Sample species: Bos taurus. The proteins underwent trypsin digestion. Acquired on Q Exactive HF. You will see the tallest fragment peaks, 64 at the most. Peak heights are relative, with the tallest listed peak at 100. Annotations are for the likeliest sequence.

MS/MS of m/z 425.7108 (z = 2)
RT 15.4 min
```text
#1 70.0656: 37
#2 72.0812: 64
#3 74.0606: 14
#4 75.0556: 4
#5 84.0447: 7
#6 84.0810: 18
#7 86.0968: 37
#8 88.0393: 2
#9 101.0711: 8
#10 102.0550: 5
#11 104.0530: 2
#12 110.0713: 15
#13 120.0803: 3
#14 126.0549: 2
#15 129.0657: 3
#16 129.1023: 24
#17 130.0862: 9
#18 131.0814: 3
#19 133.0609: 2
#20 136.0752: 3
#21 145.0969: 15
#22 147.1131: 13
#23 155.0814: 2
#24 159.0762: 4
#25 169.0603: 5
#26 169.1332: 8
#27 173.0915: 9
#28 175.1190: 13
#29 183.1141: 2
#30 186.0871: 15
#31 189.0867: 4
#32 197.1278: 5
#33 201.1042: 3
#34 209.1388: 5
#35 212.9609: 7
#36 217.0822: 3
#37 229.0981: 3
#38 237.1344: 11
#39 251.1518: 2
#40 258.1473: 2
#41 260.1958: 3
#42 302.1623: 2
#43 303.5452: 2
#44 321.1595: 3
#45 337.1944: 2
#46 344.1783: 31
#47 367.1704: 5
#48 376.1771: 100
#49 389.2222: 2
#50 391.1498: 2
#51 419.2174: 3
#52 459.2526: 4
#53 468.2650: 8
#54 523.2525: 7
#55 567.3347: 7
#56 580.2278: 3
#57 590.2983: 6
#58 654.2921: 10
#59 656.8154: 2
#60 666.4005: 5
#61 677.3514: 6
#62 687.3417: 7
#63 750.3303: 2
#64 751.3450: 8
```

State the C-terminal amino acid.
Lysine [K].

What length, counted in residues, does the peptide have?
The peptide is 7 residues long.

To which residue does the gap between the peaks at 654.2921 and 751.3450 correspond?
The peaks are 97.0529 apart, matching proline (P) with residue mass 97.0528.

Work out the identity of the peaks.
376.1771 is y6(2+); 72.0812 is immonium V; 70.0656 is immonium P; 344.1783 is y6-64(2+); 129.1023 is y1-18; 84.0810 is immonium K-17; 74.0606 is immonium T; 147.1131 is y1; 654.2921 is y5; 130.0862 is y1-17; 101.0711 is immonium Q; 751.3450 is y6; 169.1332 is a2; 84.0447 is immonium Q-17; 523.2525 is y4; 590.2983 is y5-64; 367.1704 is y6-18(2+); 197.1278 is b2; 459.2526 is y4-64; 201.1042 is int PM-28; 229.0981 is int PM; 104.0530 is immonium M

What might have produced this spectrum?
1. VPMM[+15.9949]QTK (90%)

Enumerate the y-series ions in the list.
y1, y4, y5 and y6.

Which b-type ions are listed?
b2.